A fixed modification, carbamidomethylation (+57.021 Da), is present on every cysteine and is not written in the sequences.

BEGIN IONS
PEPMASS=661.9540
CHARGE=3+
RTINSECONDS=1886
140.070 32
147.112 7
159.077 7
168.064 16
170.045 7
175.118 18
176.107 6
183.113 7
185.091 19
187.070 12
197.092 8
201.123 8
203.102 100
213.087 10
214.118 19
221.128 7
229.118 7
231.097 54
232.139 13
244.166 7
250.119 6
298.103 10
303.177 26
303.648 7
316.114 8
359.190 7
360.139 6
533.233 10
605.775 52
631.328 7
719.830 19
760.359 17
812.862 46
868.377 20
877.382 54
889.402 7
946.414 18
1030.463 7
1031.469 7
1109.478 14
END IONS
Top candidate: TEEGEIDYSAEEGENRR
How sure: high
Could also be: none
Mods: none | Error: -2.6 ppm | Explained intensity: 62% | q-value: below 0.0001 | Neutral mass: 1982.840 Da
Fragment matches: 175.118 y1 +R; 631.328 y5; 889.402 y7 +EE; 605.775 y10++ +YSA; 719.830 y12++ +ID; 812.862 y14++ +GE; 877.382 y15++ +E; 231.097 b2 +TE; 360.139 b3 +E; 868.377 y15-H2O++; 213.087 b2-H2O; 203.102 a2; 159.077 int(SA); 187.070 int(EG); 201.123 int(ID-CO); 229.118 int(ID); 298.103 int(EEG-H2O); 316.114 int(EEG)

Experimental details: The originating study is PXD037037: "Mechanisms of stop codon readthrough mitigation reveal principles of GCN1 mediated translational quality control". Species listed for the study: Caenorhabditis elegans and Homo sapiens. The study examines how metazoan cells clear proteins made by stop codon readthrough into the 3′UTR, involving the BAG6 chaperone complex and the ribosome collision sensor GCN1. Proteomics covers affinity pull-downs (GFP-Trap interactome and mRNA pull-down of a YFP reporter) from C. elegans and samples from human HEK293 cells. Enzymatic digestion was performed using trypsin. For these measurements the instrument was Q Exactive HF and fragmentation was done by HCD.